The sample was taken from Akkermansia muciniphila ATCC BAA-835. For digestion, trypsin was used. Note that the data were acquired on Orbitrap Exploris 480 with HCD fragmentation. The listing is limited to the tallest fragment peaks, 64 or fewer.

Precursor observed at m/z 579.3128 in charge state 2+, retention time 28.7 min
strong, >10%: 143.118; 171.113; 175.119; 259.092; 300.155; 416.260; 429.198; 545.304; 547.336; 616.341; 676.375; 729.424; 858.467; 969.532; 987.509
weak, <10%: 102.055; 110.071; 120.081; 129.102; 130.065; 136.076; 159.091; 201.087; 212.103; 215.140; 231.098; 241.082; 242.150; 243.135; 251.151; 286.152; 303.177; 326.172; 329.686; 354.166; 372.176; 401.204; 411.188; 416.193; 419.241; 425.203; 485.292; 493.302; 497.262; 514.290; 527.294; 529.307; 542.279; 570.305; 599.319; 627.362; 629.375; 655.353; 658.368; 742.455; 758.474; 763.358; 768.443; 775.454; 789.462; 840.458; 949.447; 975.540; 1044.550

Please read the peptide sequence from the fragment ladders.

For precursor m/z 579.3128 and charge 2+: neutral mass 1156.611 Da.

Take water plus a proton (19.018) as the start and read the y series from the C-terminus:
y1 175.119: +156.101 = R
y2 303.177: +128.058 = Q
y3 416.260: +113.083 = L/I
y4 545.304: +129.044 = E
y5 616.341: +71.037 = A
y6 729.424: +113.083 = L/I
y7 858.467: +129.043 = E
y8 987.509: +129.042 = E
Between the last y ion and the whole peptide (MH+): 170.11 = a gap, perhaps A + V, or G + L/I

b ions, from the N-terminus, starting at a proton (1.007):
b2 171.113: +170.106 = a gap, perhaps A + V, or G + L/I
b3 300.155: +129.042 = E
b4 429.198: +129.043 = E
b5 542.279: +113.081 = L/I

So far the sequence reads {170.106}EELAELQR, with masses in place of the unread parts. Read L as L or I.

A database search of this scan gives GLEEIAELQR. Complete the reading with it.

The gap of 170.106 is GL, calculated 170.106.
Total: 1156.609 Da calculated, 1156.611 Da from the precursor.

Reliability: almost certain
Marked peaks: y5 616.341; y6 729.424; a2 143.118; y7 858.467; b2 171.113; y4 545.304; y8 987.509; int EE 259.092; y3 416.260; b4 429.198; b3 300.155; y1 175.119; imm. E 102.055; y2 303.177; int LEE-H2O 354.166; int EE-H2O 241.082; y7-H2O 840.458; precursor-H2O 2+ 570.305; a5 514.290; y2-NH3 286.152; int LEE 372.176; y5-NH3 599.319; a4 401.204; int LE 243.135; int EE-CO 231.098; b5 542.279; int LE-CO 215.140; b4-H2O 411.188; y4-H2O 527.294; int LQ 242.150; int AE 201.087